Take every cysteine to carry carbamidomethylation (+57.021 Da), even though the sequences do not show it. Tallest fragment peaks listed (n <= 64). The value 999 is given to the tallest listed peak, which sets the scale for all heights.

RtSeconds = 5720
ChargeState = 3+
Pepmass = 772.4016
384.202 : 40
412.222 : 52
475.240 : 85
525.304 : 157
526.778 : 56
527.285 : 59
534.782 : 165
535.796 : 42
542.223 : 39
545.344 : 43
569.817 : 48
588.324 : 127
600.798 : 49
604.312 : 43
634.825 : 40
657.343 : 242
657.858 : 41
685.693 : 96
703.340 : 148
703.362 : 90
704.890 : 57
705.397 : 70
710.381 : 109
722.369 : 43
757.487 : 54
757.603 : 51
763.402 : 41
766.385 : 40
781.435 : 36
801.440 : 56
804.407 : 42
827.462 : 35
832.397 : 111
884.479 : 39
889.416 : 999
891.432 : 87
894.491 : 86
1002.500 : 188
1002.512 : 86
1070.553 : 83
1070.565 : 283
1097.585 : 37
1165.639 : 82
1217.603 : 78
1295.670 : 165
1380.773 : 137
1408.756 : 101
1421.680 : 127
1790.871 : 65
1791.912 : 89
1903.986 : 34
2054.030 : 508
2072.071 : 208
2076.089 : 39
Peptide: SGVPALGQALGFNTIGEDLNWR
Reliability: 0.99
Formula: C103H159N29O32; Monoisotopic mass: 2314.1706 Da; Matched intensity: 57%; Neutral mass: 2314.183 Da; Residues whose order the peaks leave open: S1-V3, P4-A5, G7-Q8, G11-F12, N13-T14, N20-R22
Fragment ions: 475.240 -> y3 +NWR, 588.324 -> y4 +L, 703.362 -> y5 +D, 832.397 -> y6 +E, 889.416 -> y7 +G, 1002.500 -> y8 +I, 1217.603 -> y10 +NT, 1421.680 -> y12 +GF, 1790.871 -> y16, 1903.986 -> y17 +L, 2072.071 -> y19 +PA, 412.222 -> b5, 525.304 -> b6 +L, 710.381 -> b8 +GQ, 781.435 -> b9 +A, 894.491 -> b10 +L, 2054.030 -> y19-H2O, 763.402 -> b9-H2O, 1295.670 -> b14-H2O, 1408.756 -> b15-H2O, 766.385 -> p-H2O+++

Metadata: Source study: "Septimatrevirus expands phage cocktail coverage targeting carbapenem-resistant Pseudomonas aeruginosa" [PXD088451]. Cleaved with trypsin. What were the spectra measured on? timsTOF HT.